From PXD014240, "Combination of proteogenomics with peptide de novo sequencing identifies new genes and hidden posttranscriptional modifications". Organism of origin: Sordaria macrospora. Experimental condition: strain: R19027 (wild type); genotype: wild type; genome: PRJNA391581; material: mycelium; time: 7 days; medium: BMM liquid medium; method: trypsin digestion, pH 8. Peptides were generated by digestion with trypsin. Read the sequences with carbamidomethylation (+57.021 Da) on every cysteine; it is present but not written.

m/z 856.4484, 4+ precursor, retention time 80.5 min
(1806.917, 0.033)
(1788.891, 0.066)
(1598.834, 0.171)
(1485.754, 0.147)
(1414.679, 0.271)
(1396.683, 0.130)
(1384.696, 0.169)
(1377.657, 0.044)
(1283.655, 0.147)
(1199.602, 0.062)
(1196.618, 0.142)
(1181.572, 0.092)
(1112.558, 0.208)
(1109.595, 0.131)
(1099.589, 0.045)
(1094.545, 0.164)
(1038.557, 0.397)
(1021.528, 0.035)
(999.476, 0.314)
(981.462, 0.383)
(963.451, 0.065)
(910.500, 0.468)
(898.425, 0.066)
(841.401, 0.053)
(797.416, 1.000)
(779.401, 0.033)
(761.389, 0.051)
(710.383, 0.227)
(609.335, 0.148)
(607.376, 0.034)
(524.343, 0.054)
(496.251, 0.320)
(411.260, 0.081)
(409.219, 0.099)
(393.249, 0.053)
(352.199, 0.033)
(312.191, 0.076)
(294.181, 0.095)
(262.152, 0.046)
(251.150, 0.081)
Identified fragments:
| m/z | ion |
|---|---|
| 262.15 | y2 |
| 409.22 | y3 |
| 496.25 | y4 |
| 609.34 | y5 |
| 710.38 | y6 |
| 797.42 | y7 |
| 910.50 | y8 |
| 1038.56 | y9 |
| 1109.60 | y10 |
| 1196.62 | y11 |
| 1283.66 | y12 |
| 1384.70 | y13 |
| 1485.75 | y14 |
| 1598.83 | y15 |
| 251.15 | b2 |
| 352.20 | b3 |
| 841.40 | b8 |
| 898.43 | b9 |
| 999.48 | b10 |
| 1112.56 | b11 |
| 1414.68 | b14 |
| 779.40 | y7-H2O |
| 1021.53 | y9-NH3 |
| 981.46 | b10-H2O |
| 1094.55 | b11-H2O |
| 1181.57 | b12-H2O |
| 1806.92 | b18-H2O |
| 294.18 | PIT-H2O internal |
| 312.19 | PIT internal |
| 411.26 | PITV internal |
| 524.34 | PITVL internal |
Proposed peptides:
  IHTLSSSDGTLSSQPITVLTTSSAQISTLSFSR [firm, 99%]
PTMs: none; Chemical formula: C146H244N40O54; Precursor error: +2.0 ppm; Intensity explained: 91%; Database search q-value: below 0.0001; Protein: Anaphase-promoting complex subunit 4-like WD40 domain-containing protein (SMACR_06119, A0A8S8ZWC2); Observed mass: 3421.764 Da; Order not fixed by the main ion series: I1-H2, L4-D8, S12-Q14, P15-V18, S32-R33